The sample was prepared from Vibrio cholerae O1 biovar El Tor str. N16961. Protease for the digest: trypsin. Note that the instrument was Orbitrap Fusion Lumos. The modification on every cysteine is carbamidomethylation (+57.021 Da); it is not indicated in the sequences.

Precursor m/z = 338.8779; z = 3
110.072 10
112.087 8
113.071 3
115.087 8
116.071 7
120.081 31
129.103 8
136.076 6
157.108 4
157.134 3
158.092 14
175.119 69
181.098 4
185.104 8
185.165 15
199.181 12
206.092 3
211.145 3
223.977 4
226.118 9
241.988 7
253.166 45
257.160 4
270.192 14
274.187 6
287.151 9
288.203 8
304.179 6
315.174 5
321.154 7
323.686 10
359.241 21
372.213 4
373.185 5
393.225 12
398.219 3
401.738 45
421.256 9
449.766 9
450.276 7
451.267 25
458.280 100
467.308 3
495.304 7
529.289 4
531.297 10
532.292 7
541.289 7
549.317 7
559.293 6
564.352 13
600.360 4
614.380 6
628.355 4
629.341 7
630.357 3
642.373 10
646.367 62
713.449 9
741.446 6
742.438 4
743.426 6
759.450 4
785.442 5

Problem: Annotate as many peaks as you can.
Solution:
| m/z | ion |
|---|---|
| 175.119 | y1 +R |
| 274.187 | y2 +V |
| 421.256 | y3 +F |
| 549.317 | y4 +Q |
| 646.367 | y5 +P |
| 323.686 | y5++ |
| 401.738 | y6++ +R |
| 458.280 | y7++ +I |
| 741.446 | b6 |
| 157.108 | y1-H2O |
| 158.092 | y1-NH3 |
| 257.160 | y2-NH3 |
| 532.292 | y4-NH3 |
| 629.341 | y5-NH3 |
| 315.174 | y5-NH3++ |
| 785.442 | y6-NH3 |
| 393.225 | y6-NH3++ |
| 449.766 | y7-NH3++ |
| 185.165 | a2 |
| 713.449 | a6 |
| 226.118 | internal-PQ |
| 270.192 | internal-IR |
| 373.185 | internal-PQF |
| 495.304 | internal-IRPQ |
| 529.289 | internal-RPQF |
| 112.087 | imm R-NH3 |
| 120.081 | imm F |

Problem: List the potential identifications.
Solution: VIRPQFVR
Est. probability: 99%

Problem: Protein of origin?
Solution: DUF3379 domain-containing protein (VC_1044, Q9KT61), residues 84 to 91.

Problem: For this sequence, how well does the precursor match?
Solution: m/z calculated: 338.8784. Resulting error: -1.5 ppm.